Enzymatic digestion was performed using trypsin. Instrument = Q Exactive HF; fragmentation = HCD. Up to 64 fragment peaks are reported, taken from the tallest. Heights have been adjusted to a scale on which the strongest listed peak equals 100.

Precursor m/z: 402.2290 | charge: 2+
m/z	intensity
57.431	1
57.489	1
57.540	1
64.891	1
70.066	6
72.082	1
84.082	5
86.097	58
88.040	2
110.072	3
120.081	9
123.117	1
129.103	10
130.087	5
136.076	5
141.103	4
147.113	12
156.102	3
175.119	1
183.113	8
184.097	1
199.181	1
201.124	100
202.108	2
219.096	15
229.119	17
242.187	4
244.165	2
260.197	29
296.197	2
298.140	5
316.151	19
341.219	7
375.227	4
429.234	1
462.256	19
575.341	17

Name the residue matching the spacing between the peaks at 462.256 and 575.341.
Between the peaks lies a gap of 113.085, matching leucine or isoleucine (L/I), for which the residue mass is 113.084.

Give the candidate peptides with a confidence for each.
  DLISDLK: high

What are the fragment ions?
m/z 84.082: imm K-NH3
m/z 86.097: imm L/I
m/z 88.040: a1
m/z 129.103: y1-H2O
m/z 130.087: y1-NH3
m/z 147.113: y1
m/z 201.124: a2
m/z 229.119: b2
m/z 242.187: y2-H2O
m/z 260.197: y2
m/z 298.140: int. ISD-H2O
m/z 316.151: int. ISD
m/z 375.227: y3
m/z 429.234: b4
m/z 462.256: y4
m/z 575.341: y5

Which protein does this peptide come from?
Annexin B9 (AnxB9, P22464), residues 70 to 76.

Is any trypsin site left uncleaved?
No missed sites.

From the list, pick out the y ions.
y1, y2, y3, y4 and y5.